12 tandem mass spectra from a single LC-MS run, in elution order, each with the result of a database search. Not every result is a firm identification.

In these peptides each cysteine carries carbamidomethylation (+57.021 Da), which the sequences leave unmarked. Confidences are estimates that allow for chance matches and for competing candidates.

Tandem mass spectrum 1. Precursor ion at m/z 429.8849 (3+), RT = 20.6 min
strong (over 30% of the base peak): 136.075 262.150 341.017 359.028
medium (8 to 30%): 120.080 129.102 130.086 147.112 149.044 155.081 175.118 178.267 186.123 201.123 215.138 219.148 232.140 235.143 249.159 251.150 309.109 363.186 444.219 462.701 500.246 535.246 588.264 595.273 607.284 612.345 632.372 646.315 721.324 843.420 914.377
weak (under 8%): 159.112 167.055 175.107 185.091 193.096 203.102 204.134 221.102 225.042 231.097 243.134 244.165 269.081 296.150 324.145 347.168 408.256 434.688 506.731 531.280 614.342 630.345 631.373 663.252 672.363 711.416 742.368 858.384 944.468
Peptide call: IETTTEIHSEK
Conf.: 90%
Formula: C54H90N14O22; Backbone bonds with an ion: 7 of 10; Observed mass: 1286.633 Da; Residues the ladder does not order: I1-E2, E6-I7, S9-E10
Peak labels: 129.102 y1-H2O, 130.086 y1-NH3, 147.112 y1, 215.138 a2, 243.134 b2, 363.186 y3, 500.246 y4, 742.368 y6, 843.420 y7, 944.468 y8

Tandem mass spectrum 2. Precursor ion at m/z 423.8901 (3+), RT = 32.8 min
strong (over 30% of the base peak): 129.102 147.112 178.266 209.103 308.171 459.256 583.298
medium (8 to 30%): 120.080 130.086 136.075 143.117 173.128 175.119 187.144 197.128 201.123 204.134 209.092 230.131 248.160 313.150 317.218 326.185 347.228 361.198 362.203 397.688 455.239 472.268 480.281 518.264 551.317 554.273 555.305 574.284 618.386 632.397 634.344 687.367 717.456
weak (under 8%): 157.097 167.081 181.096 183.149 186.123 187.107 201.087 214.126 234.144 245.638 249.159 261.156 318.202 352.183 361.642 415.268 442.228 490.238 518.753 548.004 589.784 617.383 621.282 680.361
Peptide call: AHVFQIDPNTK
Conf.: 99%
Formula: C57H88N16O17; Backbone bonds with an ion: 9 of 10; Observed mass: 1268.648 Da; Residues the ladder does not order: A1-H2
Peak labels: 120.080 Imm-F, 129.102 y1-H2O, 130.086 y1-NH3, 147.112 y1, 209.103 b2, 230.131 y4^2, 248.160 y2, 308.171 b3, 313.150 internal PNT, 362.203 y3, 442.228 y4-NH3, 455.239 b4, 459.256 y4, 555.305 a5, 574.284 y5, 583.298 b5, 687.367 y6
Probably mixed in: M[+15.9949]KEIAEAYLGK/3 at m/z 423.56, with 204.134 y2, 317.218 y3, 480.281 y4, 518.264 b4, 551.317 y5, 680.361 y6

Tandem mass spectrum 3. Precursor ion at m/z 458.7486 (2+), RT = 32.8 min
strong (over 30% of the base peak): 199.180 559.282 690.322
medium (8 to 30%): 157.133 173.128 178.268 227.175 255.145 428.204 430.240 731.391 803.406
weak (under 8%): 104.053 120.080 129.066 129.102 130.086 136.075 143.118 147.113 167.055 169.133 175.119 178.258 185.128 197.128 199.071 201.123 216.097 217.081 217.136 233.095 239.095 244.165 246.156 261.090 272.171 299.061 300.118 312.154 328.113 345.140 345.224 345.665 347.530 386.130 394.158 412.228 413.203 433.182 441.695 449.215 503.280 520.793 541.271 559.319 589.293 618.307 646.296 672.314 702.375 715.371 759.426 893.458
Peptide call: ILMEGTPR
Conf.: 99%
Formula: C39H69N11O12S; Backbone bonds with an ion: 6 of 7; Observed mass: 915.483 Da; Residues the ladder does not order: G5-T6
Peak labels: 104.053 Imm-M, 175.119 y1, 199.180 a2, 227.175 b2, 233.095 internal ME-CO, 255.145 y2-NH3, 261.090 internal ME, 272.171 y2, 345.665 y6^2, 412.228 y4-H2O, 430.240 y4, 541.271 y5-H2O, 559.282 y5, 672.314 y6-H2O, 690.322 y6, 803.406 y7

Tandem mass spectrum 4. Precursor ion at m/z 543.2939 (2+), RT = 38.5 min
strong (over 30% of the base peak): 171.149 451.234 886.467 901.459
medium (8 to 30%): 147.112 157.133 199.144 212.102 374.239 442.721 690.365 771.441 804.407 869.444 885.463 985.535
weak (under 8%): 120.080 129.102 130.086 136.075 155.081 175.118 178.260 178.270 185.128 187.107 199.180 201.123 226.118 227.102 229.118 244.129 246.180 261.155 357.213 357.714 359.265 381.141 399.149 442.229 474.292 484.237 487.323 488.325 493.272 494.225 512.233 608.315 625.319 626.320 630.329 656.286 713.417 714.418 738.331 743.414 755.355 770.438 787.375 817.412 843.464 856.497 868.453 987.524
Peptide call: ALPNSEDLVK
Conf.: 99%
Formula: C47H80N12O17; Backbone bonds with an ion: 7 of 9; Observed mass: 1084.573 Da; Residues the ladder does not order: A1-L2, S5-E6
Peak labels: 129.102 y1-H2O, 130.086 y1-NH3, 147.112 y1, 157.133 a2, 185.128 b2, 246.180 y2, 359.265 y3, 442.229 y8-H2O^2, 442.721 y8-NH3^2, 451.234 y8^2, 474.292 y4, 656.286 internal PNSEDL, 690.365 y6, 787.375 y7-NH3, 804.407 y7, 901.459 y8

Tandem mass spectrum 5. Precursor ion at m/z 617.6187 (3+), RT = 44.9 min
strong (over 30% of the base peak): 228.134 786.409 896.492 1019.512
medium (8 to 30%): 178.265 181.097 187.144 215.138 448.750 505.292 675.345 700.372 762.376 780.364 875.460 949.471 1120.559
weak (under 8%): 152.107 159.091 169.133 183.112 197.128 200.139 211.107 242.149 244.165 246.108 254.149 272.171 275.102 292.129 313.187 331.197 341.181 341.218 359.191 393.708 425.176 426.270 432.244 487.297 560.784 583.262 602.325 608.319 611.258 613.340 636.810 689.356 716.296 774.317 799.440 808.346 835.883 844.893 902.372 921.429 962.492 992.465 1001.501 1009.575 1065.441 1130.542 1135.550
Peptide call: YQTADHWYPSDLQAR
Conf.: 99%
Formula: C83H115N23O26; Backbone bonds with an ion: 8 of 14; Observed mass: 1849.834 Da; Residues the ladder does not order: Y1-Q2, T3-D5, L12-R15
Peak labels: 159.091 Imm-W, 275.102 b2-NH3, 292.129 b2, 313.187 internal LQA, 393.708 y7^2, 425.176 internal TADH, 487.297 y4, 602.325 y5, 636.810 y10^2, 689.356 y6, 716.296 b6, 780.364 y13^2, 786.409 y7, 835.883 y14-NH3^2, 902.372 b7, 949.471 y8, 1065.441 b8, 1135.550 y9
Probably mixed in: LTGSLSGWTSPK/2 at m/z 617.33, with 215.138 b2, 244.165 y2, 331.197 y3, 359.191 b4, 432.244 y4, 675.345 y6, 762.376 y7, 875.460 y8, 962.492 y9, 1019.512 y10, 1120.559 y11

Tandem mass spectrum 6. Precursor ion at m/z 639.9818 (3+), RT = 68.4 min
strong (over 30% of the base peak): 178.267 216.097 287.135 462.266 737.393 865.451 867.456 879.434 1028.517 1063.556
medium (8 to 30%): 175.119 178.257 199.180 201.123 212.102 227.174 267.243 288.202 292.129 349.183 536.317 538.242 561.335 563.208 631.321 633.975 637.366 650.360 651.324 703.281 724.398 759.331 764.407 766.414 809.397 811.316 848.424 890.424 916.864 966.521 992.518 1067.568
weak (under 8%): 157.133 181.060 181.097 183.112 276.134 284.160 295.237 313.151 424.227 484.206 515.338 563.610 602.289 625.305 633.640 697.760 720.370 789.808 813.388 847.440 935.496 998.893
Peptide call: FQDGDLTLYQSNTFLR
Conf.: 99%
Formula: C86H128N22O28; Backbone bonds with an ion: 9 of 15; Observed mass: 1916.924 Da; Residues the ladder does not order: F1-Q2, D3-D5, L6-L8, T13-F14
Peak labels: 175.119 y1, 276.134 b2, 288.202 y2, 424.227 y7-H2O^2, 536.317 y4, 563.208 b5, 633.975 precursor-H2O^3, 650.360 y5, 720.370 y6-NH3, 737.393 y6, 759.331 b7-H2O, 813.388 y14-NH3^2, 847.440 y7-H2O, 848.424 y7-NH3, 865.451 y7, 890.424 b8, 1028.517 y8

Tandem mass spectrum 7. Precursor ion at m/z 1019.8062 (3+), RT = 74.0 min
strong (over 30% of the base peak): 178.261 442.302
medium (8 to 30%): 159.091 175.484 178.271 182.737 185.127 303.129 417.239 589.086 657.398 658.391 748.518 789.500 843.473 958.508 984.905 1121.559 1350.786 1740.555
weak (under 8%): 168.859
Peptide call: ALSDGSGSSGIDWSNVTSSQYDWSQPVVK
Conf.: 60%
Observed mass: 3056.397 Da
Peak labels: 159.091 Imm-W, 185.127 b2, 303.129 internal SSQ, 442.302 y4, 657.398 y6, 843.473 y7, 958.508 y8, 1121.559 y9

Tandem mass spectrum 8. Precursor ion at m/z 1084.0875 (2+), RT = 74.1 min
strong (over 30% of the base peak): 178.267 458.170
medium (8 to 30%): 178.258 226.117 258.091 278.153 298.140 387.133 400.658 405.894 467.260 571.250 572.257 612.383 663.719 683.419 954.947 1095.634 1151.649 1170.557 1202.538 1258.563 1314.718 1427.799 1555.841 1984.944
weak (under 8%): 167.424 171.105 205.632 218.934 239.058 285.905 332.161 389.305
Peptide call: CLPQIQLYGPTNVAPIINR
Conf.: 90%
Formula: C97H159N27O27S; Backbone bonds with an ion: 6 of 18; Observed mass: 2166.160 Da; Residues the ladder does not order: C1-I5, G9-V13, P15-R19
Peak labels: 612.383 y5, 683.419 y6, 1151.649 y11, 1314.718 y12, 1427.799 y13, 1555.841 y14

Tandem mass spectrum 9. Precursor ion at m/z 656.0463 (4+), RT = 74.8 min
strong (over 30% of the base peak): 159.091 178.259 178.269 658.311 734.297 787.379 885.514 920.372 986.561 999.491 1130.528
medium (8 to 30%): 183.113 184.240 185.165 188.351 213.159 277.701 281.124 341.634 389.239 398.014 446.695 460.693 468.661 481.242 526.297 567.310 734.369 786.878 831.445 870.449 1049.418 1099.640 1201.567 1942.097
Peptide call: KPDYDDWESGLNAMECALHLEK
Conf.: 90%
Formula: C113H169N29O39S2; Backbone bonds with an ion: 10 of 21; Observed mass: 2620.156 Da; Residues the ladder does not order: K1-D6, S9-L11, C16-L18, L20-K22
Peak labels: 159.091 Imm-W, 389.239 y3, 460.693 b7^2, 526.297 y4, 658.311 y11^2, 734.297 b6, 786.878 y14^2, 787.379 y14^2+i, 870.449 y7, 920.372 b7, 999.491 y8, 1049.418 b8, 1130.528 y9, 1201.567 y10

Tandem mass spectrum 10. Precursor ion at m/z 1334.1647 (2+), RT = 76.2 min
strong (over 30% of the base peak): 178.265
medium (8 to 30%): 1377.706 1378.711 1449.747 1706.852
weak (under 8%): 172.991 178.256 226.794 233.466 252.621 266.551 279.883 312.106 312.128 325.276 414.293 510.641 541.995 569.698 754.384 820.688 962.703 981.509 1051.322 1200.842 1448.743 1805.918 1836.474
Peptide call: SIELDGTFVGAEAPGELGGLGPGPAEAR
Conf.: 60%
Observed mass: 2666.315 Da
Peak labels: 754.384 y8, 981.509 y11, 1377.706 y15, 1378.711 y15+i, 1448.743 y16

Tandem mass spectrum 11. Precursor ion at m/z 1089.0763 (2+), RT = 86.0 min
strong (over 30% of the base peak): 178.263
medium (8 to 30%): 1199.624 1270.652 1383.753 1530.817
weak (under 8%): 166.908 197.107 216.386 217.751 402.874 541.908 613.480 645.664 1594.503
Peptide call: YEQLLFLAPLSTTEEPLGR
Conf.: 60%
Observed mass: 2176.138 Da
Peak labels: 1199.624 y11, 1270.652 y12, 1383.753 y13, 1530.817 y14

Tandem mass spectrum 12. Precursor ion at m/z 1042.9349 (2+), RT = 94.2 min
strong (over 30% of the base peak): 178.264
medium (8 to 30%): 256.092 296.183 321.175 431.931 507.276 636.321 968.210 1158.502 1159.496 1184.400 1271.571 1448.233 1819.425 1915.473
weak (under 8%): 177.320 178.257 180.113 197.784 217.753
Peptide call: GSEYDDFLDEFMESVSSK
Conf.: 90%
Formula: C90H129N19O36S; Backbone bonds with an ion: 5 of 17; Observed mass: 2083.855 Da; Residues the ladder does not order: G1-F7, D9-M12, S14-V15, S16-K18
Peak labels: 256.092 b3-H2O, 321.175 y3, 507.276 y5, 636.321 y6, 1158.502 y10, 1159.496 y10+i, 1271.571 y11

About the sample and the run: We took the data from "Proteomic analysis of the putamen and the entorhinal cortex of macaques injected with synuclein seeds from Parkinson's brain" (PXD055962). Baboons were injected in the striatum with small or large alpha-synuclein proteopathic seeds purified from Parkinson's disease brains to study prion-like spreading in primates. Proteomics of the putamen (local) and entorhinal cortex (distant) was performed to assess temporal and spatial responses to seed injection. Recorded for this sample: organism: Papio (baboon). enzyme=trypsin. MS instrument: Orbitrap Fusion Lumos | fragmentation: HCD.